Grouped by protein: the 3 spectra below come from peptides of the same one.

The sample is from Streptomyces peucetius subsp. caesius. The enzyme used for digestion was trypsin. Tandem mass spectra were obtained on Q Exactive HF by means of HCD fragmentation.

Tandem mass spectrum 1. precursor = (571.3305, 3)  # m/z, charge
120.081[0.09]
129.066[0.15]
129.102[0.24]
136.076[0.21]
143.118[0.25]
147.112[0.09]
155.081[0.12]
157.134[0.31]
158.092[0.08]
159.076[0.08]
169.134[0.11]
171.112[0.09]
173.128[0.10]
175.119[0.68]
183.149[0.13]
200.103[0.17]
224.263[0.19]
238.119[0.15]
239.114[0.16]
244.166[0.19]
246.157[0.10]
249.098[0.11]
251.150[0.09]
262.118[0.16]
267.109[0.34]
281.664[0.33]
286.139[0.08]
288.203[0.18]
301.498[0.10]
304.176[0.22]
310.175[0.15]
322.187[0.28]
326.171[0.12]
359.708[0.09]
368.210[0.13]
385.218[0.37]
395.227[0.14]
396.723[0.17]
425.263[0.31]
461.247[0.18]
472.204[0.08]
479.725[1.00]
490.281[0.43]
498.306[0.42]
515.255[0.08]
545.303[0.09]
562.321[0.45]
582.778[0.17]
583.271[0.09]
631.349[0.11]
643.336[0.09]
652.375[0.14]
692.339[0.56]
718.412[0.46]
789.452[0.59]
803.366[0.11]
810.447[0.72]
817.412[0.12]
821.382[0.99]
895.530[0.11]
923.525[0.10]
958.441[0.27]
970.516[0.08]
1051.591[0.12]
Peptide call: RLDIPGTGLAGVHHLR (0.99)
Annotation: 158.092 [y1-NH3] | 175.119 [y1] | 281.664 [y4++] | 288.203 [y2] | 326.171 [internal DIP] | 359.708 [y6++] | 368.210 [b7-H2O++] | 385.218 [b3] | 395.227 [y7++] | 396.723 [b8-H2O++] | 425.263 [y3] | 498.306 [b4] | 562.321 [y4] | 652.375 [b6] | 718.412 [y6] | 789.452 [y7] | 810.447 [b8] | 923.525 [b9] | 1051.591 [b11]

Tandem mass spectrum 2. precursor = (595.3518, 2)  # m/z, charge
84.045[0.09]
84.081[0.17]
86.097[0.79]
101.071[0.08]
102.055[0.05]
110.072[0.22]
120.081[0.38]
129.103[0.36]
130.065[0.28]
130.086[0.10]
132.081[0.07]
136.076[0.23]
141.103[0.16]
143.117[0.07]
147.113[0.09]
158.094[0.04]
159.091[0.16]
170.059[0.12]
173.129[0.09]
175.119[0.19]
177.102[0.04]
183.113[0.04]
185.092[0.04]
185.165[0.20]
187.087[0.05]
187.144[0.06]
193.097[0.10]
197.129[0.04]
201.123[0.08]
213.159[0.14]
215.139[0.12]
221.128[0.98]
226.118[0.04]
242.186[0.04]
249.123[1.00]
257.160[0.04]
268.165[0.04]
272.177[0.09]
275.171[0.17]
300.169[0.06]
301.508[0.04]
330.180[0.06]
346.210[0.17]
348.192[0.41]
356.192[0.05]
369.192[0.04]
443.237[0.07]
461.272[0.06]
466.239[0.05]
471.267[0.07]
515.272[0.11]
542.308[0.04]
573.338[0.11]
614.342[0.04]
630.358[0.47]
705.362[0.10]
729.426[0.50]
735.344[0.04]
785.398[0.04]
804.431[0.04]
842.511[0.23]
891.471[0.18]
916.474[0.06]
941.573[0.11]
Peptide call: TFVIVGGGLAGAK (0.99)
Annotation: 84.081 [imm. K-NH3] | 86.097 [imm. L/I] | 120.081 [imm. F] | 129.103 [y1-H2O] | 130.086 [y1-NH3] | 147.113 [y1] | 185.165 [internal VI-CO] | 201.123 [y2-NH3] | 213.159 [internal VI] | 221.128 [a2] | 249.123 [b2] | 257.160 [y3-H2O] | 275.171 [y3] | 330.180 [b3-H2O] | 346.210 [y4] | 348.192 [b3] | 461.272 [b4] | 573.338 [y7] | 630.358 [y8] | 729.426 [y9] | 842.511 [y10] | 941.573 [y11]

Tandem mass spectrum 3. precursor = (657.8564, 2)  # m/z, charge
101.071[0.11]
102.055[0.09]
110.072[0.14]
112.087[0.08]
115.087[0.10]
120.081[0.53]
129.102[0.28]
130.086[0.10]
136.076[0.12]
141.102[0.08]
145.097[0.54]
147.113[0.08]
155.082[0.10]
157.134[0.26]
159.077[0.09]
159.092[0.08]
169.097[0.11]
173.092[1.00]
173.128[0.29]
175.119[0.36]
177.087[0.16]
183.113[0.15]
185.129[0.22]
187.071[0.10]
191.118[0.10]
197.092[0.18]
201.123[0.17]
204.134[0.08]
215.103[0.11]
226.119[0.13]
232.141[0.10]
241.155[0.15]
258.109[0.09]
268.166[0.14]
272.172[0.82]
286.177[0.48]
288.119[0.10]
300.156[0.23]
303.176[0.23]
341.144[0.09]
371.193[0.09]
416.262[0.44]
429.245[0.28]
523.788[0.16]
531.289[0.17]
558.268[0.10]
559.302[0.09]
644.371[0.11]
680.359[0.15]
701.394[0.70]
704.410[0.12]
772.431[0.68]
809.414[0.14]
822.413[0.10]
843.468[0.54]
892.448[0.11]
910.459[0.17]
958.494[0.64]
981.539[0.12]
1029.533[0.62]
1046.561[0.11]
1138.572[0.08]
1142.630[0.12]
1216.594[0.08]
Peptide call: TALADAAGLDLAGR (0.99)
Annotation: 112.087 [imm. R-NH3] | 145.097 [a2] | 155.082 [b2-H2O] | 157.134 [internal AL-CO] | 159.077 [internal AD-CO] | 173.092 [b2] | 175.119 [y1] | 185.129 [internal AL] | 187.071 [internal AD] | 232.141 [y2] | 258.109 [internal ADA] | 268.166 [b3-H2O] | 286.177 [b3] | 300.156 [internal LAD] | 303.176 [y3] | 371.193 [internal ALAD] | 416.262 [y4] | 531.289 [y5] | 644.371 [y6] | 701.394 [y7] | 772.431 [y8] | 843.468 [y9] | 958.494 [y10] | 1029.533 [y11]

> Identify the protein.
FAD-dependent oxidoreductase (OGH68_11210, A0ABY6I7N7).

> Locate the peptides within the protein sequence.
TFVIVGGGLAGAK (7-19), RLDIPGTGLAGVHHLR (117-132), TALADAAGLDLAGR (252-265).

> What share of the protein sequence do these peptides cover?
43 of 426 residues (10%).